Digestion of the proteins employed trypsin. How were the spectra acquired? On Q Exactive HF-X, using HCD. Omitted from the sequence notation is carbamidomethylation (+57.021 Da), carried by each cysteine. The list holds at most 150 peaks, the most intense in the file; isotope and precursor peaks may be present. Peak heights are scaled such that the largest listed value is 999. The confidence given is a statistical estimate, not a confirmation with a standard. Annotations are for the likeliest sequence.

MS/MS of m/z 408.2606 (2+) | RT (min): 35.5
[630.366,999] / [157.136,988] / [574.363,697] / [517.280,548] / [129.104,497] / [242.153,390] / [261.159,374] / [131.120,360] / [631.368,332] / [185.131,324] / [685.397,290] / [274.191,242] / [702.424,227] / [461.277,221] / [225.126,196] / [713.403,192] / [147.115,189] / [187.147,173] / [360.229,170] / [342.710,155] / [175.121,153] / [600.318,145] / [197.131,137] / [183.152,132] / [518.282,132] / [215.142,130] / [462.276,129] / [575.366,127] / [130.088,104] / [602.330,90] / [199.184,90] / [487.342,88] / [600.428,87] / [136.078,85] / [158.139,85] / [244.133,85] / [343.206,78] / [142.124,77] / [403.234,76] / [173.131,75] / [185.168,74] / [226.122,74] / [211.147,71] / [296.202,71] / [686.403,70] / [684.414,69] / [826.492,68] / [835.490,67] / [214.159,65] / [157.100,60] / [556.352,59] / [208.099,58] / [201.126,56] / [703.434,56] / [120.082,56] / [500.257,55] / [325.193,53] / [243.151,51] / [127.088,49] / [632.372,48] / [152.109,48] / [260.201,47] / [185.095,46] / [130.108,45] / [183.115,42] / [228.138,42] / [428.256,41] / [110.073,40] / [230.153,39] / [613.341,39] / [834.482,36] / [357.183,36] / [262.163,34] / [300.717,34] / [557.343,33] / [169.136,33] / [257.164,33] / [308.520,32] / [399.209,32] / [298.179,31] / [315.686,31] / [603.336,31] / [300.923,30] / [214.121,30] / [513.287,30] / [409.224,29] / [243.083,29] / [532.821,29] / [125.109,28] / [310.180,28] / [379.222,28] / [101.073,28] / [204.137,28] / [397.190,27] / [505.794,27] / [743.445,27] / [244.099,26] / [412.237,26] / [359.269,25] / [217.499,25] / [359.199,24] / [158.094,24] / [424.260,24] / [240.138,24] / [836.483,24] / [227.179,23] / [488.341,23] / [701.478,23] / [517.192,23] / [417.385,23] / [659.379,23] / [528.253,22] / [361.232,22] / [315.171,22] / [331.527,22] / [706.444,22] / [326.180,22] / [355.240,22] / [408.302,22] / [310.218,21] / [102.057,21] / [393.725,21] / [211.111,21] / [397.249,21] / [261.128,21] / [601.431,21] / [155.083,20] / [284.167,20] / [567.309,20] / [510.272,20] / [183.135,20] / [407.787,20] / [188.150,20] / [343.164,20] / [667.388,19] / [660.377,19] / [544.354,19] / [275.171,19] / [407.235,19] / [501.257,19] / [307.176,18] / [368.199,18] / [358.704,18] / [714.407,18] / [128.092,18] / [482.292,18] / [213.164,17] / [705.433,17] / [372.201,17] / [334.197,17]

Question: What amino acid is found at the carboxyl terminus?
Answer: Lysine (K).

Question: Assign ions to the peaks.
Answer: 574.363 [y(5)]; 129.104 [y(1)-18]; 242.153 [b(2)]; 261.159 [y(2)]; 685.397 [y(6)-17]; 702.424 [y(6)]; 461.277 [y(4)]; 225.126 [b(2)-17]; 147.115 [y(1)]; 360.229 [y(3)]; 342.710 [y(6)-18(2+)]; 462.276 [y(4) iso1]; 575.366 [y(5) iso1]; 130.088 [y(1)-17]; 244.133 [y(2)-17]; 343.206 [y(3)-17]; 686.403 [y(6)-17 iso1]; 684.414 [y(6)-18]; 214.159 [a(2)]; 556.352 [y(5)-18]; 130.108 [y(1)-18 iso1]; 428.256 [int. LTVN]; 262.163 [y(2) iso1]; 557.343 [y(5)-17]; 101.073 [imm(Q)]; 361.232 [y(3) iso1]; 315.171 [int. TVN]; 355.240 [b(3)]

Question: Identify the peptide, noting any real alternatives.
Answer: IQLTVNK
Posterior probability: 0.95
Probable co-eluting peptide: LTSPIISTHAGK, charge 3, m/z 408.91; its peaks: 204.137 [y(2)]; 215.142 [b(2)]; 412.237 [y(4)]; 513.287 [y(5)]; 600.318 [y(6)]; 713.403 [y(7)]; 826.492 [y(8)]